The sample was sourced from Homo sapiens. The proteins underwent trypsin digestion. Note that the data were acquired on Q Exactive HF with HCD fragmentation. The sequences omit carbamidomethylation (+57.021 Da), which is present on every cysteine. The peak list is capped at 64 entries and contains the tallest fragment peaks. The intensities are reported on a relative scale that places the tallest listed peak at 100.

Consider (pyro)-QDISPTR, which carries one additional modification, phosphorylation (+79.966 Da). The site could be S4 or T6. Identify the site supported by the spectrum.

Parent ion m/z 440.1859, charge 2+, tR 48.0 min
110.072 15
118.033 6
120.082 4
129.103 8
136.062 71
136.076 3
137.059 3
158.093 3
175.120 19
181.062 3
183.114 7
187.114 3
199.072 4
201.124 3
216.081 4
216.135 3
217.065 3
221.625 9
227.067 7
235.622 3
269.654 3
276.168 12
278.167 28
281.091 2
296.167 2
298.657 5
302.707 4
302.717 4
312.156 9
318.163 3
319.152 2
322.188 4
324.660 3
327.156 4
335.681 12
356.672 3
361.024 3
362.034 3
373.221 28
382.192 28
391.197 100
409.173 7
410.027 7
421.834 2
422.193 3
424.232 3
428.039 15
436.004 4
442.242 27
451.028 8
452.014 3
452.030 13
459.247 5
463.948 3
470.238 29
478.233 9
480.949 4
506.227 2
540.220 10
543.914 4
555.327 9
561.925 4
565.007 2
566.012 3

The signal assigned to y2 at 276.168 and y3 at 373.221 is compatible with S4 and not with T6. The modification resides on S4; written in full, (pyro)-QDIS(ph)PTR.

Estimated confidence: 99%
Identified fragments: 158.093 y1-NH3, 175.120 y1, 199.072 a2, 221.625 y4-H3PO4²⁺, 227.067 b2, 276.168 y2, 278.167 y5-H3PO4²⁺, 281.091 internal-IS(ph), 312.156 a3, 327.156 y5²⁺, 335.681 y6-H3PO4²⁺, 373.221 y3, 391.197 parent-H3PO4²⁺, 409.173 b4-H3PO4, 442.242 y4-H3PO4, 506.227 b5-H3PO4, 540.220 y4, 555.327 y5-H3PO4